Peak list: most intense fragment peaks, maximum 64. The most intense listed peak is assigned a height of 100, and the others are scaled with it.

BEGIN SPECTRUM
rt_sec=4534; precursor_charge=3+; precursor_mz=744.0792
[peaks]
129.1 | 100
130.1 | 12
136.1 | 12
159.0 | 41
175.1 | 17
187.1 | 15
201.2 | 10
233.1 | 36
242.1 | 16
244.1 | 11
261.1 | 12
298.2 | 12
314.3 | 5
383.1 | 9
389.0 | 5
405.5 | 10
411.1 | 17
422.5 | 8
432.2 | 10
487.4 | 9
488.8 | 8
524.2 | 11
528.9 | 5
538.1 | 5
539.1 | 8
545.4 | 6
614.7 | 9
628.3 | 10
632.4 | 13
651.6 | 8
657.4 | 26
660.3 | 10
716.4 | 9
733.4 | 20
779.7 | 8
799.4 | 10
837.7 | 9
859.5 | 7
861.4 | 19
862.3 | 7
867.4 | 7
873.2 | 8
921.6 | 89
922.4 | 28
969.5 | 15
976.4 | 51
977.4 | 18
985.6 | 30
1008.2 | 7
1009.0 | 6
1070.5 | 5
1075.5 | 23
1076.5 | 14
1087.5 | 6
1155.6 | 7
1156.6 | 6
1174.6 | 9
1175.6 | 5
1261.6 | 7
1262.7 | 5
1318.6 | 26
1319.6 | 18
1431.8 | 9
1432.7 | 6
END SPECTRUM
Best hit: FIKPAELLGWVDQTSLKER (confidence 99%)
Modified residues: none; Molecular formula: C103H164N26O29; Monoisotopic mass: 2229.2158 Da; Precursor error: +0.0 ppm; Observed mass: 2229.216 Da; Order not shown by the fragments: F1-I2, E6-L7, K17-E18
Peak labels: 175.1: y1, 432.2: y3, 545.4: y4, 632.4: y5, 733.4: y6, 861.4: y7, 976.4: y8, 488.8: y8²⁺, 1075.5: y9, 538.1: y9²⁺, 1261.6: y10, 1318.6: y11, 660.3: y11²⁺, 1431.8: y12, 837.7: y14²⁺, 873.2: y15²⁺, 921.6: y16²⁺, 614.7: y16³⁺, 985.6: y17²⁺, 657.4: y17³⁺, 261.1: b2, 799.4: b7, 969.5: b9, 1155.6: b10, 628.3: b11²⁺, 233.1: a2, 244.1: b4²⁺ or b2-NH3, 716.4: y12²⁺ or y6-NH3, 159.0: immonium W, 862.3: y7 isotope, 977.4: y8 isotope, 1076.5: y9 isotope, 1156.6: b10 isotope, 1262.7: y10 isotope, 1319.6: y11 isotope, 1432.7: y12 isotope

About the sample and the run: Peptides were generated by digestion with trypsin. Instrument: Orbitrap Fusion; fragmentation: HCD. Fragment masses are of low resolution, good to about 0.5 m/z.